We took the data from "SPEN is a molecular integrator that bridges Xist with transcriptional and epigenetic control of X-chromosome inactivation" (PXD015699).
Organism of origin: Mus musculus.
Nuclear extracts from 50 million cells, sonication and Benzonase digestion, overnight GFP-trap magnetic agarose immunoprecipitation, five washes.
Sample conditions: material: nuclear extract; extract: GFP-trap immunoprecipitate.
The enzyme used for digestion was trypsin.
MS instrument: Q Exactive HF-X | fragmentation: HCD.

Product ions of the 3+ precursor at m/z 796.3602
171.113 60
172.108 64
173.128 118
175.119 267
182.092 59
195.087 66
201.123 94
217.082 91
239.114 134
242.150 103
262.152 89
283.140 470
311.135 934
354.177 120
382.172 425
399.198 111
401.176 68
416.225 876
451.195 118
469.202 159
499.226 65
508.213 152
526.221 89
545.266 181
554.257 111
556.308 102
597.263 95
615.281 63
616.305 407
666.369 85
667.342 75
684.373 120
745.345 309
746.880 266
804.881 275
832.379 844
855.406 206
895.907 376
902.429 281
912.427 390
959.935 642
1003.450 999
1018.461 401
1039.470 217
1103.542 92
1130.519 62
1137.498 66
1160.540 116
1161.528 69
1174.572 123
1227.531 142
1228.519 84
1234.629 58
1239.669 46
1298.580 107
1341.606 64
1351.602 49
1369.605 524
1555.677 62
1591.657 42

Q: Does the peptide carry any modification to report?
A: Yes, the peptide is modified: cyclisation to pyroglutamate on the N-terminus.

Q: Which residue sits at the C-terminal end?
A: The residue is arginine (R).

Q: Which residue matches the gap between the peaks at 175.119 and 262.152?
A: The spacing of 87.033 matches serine (S), whose residue mass is 87.032.

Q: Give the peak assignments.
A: y1 175.119, y2 262.152, y4 416.225, y5 545.266, y6 616.305, y7 745.345, y8 832.379, y9 1018.461, y11 1160.540, y18 2+ 895.907, y20 2+ 959.935, y21 2+ 1003.450, b4 311.135, b5 382.172, b6 469.202, b7 526.221, b8 597.263, b15 1227.531, b16 1298.580, b17 1369.605, b18 1555.677, y4-NH3 399.198, b6-H2O 451.195, b7-H2O 508.213, b17-H2O 1351.602, a4 283.140, a5 354.177, a17 1341.606, internal SE 217.082

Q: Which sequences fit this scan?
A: (pyro)-QGAAASGASASRGGDAAWSEAEPGSR
ID confidence: 0.99
Alternative assignments: n/a

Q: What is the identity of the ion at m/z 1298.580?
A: The ion at m/z 1298.580 is b16, corresponding to the first 16 residues (QGAAASGASASRGGDA), charge 1+.

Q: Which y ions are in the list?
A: y1, y2, y4, y5, y6, y7, y8, y9, y11, y18, y20 and y21.